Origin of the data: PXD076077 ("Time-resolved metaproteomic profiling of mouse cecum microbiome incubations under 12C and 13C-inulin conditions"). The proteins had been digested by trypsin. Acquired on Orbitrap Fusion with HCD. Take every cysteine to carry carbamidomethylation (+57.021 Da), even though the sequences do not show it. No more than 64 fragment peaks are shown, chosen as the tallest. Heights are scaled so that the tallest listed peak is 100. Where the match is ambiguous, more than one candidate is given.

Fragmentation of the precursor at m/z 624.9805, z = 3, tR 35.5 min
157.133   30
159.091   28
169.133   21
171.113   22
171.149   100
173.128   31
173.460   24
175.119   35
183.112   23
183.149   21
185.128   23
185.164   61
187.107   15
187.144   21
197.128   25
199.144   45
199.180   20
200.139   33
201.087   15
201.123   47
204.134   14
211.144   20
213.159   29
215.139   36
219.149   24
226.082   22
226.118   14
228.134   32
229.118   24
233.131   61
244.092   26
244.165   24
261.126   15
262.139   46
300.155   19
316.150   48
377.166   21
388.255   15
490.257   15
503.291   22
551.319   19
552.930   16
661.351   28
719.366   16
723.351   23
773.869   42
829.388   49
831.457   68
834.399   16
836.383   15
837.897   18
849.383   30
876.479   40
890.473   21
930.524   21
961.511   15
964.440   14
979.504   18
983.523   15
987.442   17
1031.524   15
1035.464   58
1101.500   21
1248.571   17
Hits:
#1 VVQGGAIFHQSCLVDDK (prob. 99%)
PTMs: only the fixed ones
Formula: C81H129N23O26S
Error: -0.2 ppm
Intensity explained: 22%
Backbone bonds with an ion: 8 of 16
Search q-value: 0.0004
Peak identities:
- 262.139: y2
- 377.166: y3
- 836.383: y7
- 964.440: y8
- 1101.500: y9
- 1248.571: y10
- 773.869: y14²⁺
- 837.897: y15²⁺
- 199.144: b2
- 829.388: y15-NH3²⁺
- 171.149: a2